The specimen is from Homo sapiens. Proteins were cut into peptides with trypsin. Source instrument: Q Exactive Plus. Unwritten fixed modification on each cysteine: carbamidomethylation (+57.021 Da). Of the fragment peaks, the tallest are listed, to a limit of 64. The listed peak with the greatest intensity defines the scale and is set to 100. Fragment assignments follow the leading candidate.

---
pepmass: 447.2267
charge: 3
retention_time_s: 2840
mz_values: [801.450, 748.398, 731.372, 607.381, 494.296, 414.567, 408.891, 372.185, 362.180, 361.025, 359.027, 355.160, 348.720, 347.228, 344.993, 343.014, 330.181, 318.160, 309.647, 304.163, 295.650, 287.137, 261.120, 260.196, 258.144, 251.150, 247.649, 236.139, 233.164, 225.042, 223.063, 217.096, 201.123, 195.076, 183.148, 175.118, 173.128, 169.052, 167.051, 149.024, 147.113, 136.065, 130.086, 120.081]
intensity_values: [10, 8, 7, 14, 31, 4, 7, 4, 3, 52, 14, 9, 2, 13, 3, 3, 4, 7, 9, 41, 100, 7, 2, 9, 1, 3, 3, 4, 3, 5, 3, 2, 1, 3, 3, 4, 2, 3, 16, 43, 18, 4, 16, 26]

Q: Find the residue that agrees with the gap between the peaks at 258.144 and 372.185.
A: Spacing 114.041 -> asparagine (N), residue mass 114.043.

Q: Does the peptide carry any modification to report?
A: Yes; phosphorylation on S5.

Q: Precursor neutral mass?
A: Subtract 1.00728 from the m/z and multiply the result by 3: 1338.658 Da.

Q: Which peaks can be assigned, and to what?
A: 147.113 = y1 +K, 260.196 = y2 +I, 347.228 = y3 +S, 494.296 = y4 +F, 247.649 = y4++, 607.381 = y5 +L, 258.144 = b2 +KE, 372.185 = b3 +N, 130.086 = y1-NH3, 355.160 = b3-NH3, 318.160 = b6-H3PO4++, 748.398 = b7-H3PO4, 414.567 = p-H3PO4+++, 120.081 = imm F

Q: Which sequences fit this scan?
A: KENPS[Phospho]PLFSIK
Estimated confidence: confident

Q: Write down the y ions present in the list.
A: y1, y2, y3, y4 and y5.

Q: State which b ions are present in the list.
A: b2 and b3.

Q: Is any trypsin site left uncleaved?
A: Total missed: 1 (after K1).